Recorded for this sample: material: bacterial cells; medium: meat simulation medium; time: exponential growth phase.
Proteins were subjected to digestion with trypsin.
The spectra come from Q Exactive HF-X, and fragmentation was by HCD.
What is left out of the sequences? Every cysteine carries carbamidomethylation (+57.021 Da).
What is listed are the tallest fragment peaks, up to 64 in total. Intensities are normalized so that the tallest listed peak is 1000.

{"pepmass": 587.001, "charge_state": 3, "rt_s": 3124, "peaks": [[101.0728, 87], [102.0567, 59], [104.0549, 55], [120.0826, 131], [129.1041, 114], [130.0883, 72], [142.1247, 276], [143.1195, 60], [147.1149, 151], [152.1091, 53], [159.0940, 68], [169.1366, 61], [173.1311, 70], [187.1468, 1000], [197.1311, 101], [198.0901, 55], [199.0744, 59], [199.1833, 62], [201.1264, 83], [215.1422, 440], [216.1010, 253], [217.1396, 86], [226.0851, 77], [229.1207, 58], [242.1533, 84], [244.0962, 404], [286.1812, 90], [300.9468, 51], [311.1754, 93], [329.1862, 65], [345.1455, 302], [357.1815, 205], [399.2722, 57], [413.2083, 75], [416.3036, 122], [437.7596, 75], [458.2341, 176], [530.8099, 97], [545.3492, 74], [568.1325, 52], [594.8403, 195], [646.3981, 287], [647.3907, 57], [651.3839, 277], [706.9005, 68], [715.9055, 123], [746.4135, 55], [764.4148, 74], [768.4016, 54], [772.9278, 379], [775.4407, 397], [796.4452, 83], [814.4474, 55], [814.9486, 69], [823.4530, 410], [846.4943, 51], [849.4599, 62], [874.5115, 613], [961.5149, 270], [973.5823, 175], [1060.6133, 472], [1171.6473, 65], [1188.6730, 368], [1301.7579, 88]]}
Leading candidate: ITNEIQSVVETELRK
Confidence: high, 99%
Elemental formula: C75H131N21O27; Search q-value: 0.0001; Order taken from the database: L13-R14
Marked peaks: y1 at 147.1149; y3 at 416.3036; y4 at 545.3492; y5 at 646.3981; y6 at 775.4407; y7 at 874.5115; y7++ at 437.7596; y8 at 973.5823; y9 at 1060.6133; y9++ at 530.8099; y10 at 1188.6730; y10++ at 594.8403; y11 at 1301.7579; y11++ at 651.3839; y12++ at 715.9055; y13++ at 772.9278; y14++ at 823.4530; b2 at 215.1422; b3 at 329.1862; b4 at 458.2341; y1-H2O at 129.1041; y1-NH3 at 130.0883; y3-NH3 at 399.2722; y10-NH3 at 1171.6473; y12-H2O++ at 706.9005; y13-NH3++ at 764.4148; y14-H2O++ at 814.4474; b2-H2O at 197.1311; b3-H2O at 311.1754; b7-H2O at 768.4016; a2 at 187.1468; internal TN-H2O at 198.0901; internal VE-CO at 201.1264; internal TN at 216.1010; internal NE-H2O at 226.0851; internal VE at 229.1207; internal IQ at 242.1533; internal NE at 244.0962; internal SVV at 286.1812; internal TNE at 345.1455; internal NEI at 357.1815; imm(Q) at 101.0728; imm(E) at 102.0567; y14-H2O++ 13C at 814.9486